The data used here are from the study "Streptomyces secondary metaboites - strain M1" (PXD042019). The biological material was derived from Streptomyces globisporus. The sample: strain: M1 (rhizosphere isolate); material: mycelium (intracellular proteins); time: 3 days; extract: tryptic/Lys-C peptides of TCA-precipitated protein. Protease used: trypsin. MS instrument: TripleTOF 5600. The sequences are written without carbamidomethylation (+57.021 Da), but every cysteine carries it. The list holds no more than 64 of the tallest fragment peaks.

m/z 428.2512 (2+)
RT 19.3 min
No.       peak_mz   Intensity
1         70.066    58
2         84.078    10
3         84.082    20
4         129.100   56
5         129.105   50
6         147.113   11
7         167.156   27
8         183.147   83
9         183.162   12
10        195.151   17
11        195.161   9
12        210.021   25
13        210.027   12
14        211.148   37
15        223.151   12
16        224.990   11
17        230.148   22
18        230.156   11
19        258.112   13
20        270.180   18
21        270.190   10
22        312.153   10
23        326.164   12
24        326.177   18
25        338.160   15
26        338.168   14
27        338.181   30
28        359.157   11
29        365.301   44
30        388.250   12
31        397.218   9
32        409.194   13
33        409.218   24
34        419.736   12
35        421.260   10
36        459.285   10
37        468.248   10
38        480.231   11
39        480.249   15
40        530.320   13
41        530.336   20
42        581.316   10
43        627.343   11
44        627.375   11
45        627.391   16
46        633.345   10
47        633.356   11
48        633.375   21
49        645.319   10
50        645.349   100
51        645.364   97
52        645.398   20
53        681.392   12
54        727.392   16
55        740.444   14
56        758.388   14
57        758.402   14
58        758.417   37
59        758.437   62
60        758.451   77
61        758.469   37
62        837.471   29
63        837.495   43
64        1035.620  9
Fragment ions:
388.250 y3
459.285 y4
230.148 y4++
645.364 y5
211.148 b2
681.392 b6
183.147 a2
419.736 prec-NH3++
70.066 imm(P)
Putative peptide: IPWARGR, probability 0.50
Measured neutral mass: 854.488 Da